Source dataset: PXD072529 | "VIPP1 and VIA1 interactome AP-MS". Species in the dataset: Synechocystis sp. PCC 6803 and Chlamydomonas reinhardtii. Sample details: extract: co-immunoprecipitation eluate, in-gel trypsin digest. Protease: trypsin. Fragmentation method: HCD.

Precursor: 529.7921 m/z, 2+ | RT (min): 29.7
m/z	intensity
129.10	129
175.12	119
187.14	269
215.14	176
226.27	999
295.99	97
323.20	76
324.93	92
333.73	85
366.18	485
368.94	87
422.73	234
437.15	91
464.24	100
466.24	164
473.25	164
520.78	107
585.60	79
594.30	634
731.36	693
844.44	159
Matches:
#1 LTIHQYQR | 99%
Modified residues: none
Formula: C47H75N15O13
Theoretical neutral mass: 1057.5669 Da
Mass error: +2.6 ppm
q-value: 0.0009
Source protein: DNA-directed RNA polymerase subunit beta'' (rpoC2, Q7PCJ6)
Protein positions: 184-191
Measured neutral mass: 1057.570 Da
Explained peaks:
y1	175.12
y3	466.24
y4	594.30
y5	731.36
y5++	366.18
y6	844.44
y6++	422.73
y7++	473.25
b2	215.14
y7-H2O++	464.24
a2	187.14
precursor-H2O++	520.78